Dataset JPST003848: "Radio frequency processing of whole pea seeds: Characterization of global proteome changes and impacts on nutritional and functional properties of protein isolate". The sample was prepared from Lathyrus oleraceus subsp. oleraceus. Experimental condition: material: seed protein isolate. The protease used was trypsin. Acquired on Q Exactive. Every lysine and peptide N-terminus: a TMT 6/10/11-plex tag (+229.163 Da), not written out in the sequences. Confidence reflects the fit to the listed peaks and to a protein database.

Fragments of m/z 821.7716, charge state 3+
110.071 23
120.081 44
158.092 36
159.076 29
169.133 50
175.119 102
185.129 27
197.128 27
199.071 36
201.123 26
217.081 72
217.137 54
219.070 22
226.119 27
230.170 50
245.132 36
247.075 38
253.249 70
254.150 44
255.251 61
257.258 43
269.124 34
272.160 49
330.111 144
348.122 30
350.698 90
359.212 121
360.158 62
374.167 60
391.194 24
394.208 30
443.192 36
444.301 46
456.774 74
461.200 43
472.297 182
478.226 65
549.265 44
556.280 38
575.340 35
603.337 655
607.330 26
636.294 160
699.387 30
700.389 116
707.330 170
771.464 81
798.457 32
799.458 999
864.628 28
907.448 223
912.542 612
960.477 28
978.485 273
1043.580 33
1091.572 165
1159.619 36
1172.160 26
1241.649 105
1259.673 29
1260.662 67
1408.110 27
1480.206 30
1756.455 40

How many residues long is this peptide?
The peptide is 21 residues long.

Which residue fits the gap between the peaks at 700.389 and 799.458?
The gap amounts to 99.069; the matching residue is valine (V) at residue mass 99.068.

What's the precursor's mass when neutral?
Computed: 2462.293 Da. Method: (m/z − 1.00728) × 3.

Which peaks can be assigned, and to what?
* 158.092 = y1-NH3
* 159.076 = int AS
* 169.133 = int PV-CO
* 175.119 = y1
* 185.129 = int IA
* 197.128 = int PV
* 199.071 = int DT-H2O
* 201.123 = int SL
* 217.081 = int DT
* 217.137 = int IM-CO
* 230.170 = cleaved tag
* 245.132 = int IM
* 247.075 = int MD
* 254.150 = int IAS-H2O
* 272.160 = int IAS
* 330.111 = int MDT-H2O
* 348.122 = int MDT
* 359.212 = b1
* 360.158 = int LMD
* 374.167 = y3-NH3
* 391.194 = y3
* 444.301 = a2
* 461.200 = y4-NH3
* 472.297 = b2
* 478.226 = y4
* 549.265 = y5
* 556.280 = int PVLMD
* 575.340 = a3
* 603.337 = b3
* 636.294 = y6
* 700.389 = b4
* 707.330 = y7
* 771.464 = a5
* 799.458 = b5
* 907.448 = y9
* 912.542 = b6
* 960.477 = y10-H2O
* 978.485 = y10
* 1043.580 = b7
* 1091.572 = y11
* 1241.649 = b9-H2O

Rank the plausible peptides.
EIMPVLMDTLIASLASASSER (confidence 0.99)

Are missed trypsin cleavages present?
The peptide contains none.

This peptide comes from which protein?
TOG domain-containing protein (KIW84_030259, A0A9D5AZ25, Pisum sativum), residues 1883 to 1903.